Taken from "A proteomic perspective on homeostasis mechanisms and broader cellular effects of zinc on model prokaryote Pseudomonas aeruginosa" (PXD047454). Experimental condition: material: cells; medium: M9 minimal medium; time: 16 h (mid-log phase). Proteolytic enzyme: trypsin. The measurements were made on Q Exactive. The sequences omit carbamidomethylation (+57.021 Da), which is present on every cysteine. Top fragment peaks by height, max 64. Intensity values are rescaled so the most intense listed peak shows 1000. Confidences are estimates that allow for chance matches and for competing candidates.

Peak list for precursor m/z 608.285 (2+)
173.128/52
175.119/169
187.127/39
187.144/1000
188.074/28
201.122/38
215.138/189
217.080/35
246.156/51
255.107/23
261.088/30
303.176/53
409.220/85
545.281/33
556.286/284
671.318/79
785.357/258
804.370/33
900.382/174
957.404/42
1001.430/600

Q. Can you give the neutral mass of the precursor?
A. The m/z less the proton mass (1.00728), all multiplied by 2, is 1214.555 Da.

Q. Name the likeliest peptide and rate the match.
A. TLTDNDFYAR 99%

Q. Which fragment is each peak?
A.
175.119	y1
187.144	a2
215.138	b2
217.080	int TD
246.156	y2
409.220	y3
556.286	y4
671.318	y5
785.357	y6
900.382	y7
1001.430	y8

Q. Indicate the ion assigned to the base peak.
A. The ion at m/z 187.144 is a2, corresponding to the first 2 residues (TL), charge 1+, minus CO.

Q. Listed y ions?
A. y1, y2, y3, y4, y5, y6, y7 and y8.

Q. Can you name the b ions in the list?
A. b2.

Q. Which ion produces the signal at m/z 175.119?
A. Ion y1 is the peak at m/z 175.119: the last residue (R), charge 1+.